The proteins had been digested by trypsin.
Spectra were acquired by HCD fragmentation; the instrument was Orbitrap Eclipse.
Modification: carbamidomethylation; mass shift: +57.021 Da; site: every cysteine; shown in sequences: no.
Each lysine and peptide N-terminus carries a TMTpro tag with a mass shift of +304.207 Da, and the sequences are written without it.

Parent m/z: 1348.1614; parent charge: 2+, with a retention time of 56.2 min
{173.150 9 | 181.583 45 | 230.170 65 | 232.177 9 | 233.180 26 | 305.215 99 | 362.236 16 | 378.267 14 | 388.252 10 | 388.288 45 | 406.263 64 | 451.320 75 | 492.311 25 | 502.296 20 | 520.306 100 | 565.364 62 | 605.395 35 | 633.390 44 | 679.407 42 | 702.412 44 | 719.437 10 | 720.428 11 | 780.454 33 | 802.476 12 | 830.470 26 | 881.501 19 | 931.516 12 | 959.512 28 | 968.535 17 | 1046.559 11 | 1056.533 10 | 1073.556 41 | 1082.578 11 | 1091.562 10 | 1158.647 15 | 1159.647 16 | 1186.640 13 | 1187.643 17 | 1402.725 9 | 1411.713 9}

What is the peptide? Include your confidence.
TNIS(ph)QENITNNNSTTNNK
Reliability: confident, 99%

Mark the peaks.
305.215: whole tag
378.267: a1
406.263: b1
451.320: y1
492.311: a2
502.296: b2-H2O
520.306: b2
565.364: y2
605.395: a3
633.390: b3
679.407: y3
702.412: b4-H3PO4
780.454: y4
830.470: b5-H3PO4
881.501: y5
959.512: b6-H3PO4
968.535: y6
1073.556: b7-H3PO4
1082.578: y7
1186.640: b8-H3PO4
1187.643: b8-H3PO4 iso1
1411.713: y10

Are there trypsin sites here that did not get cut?
None present.

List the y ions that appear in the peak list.
y1, y2, y3, y4, y5, y6, y7 and y10.

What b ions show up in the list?
b1, b2 and b3.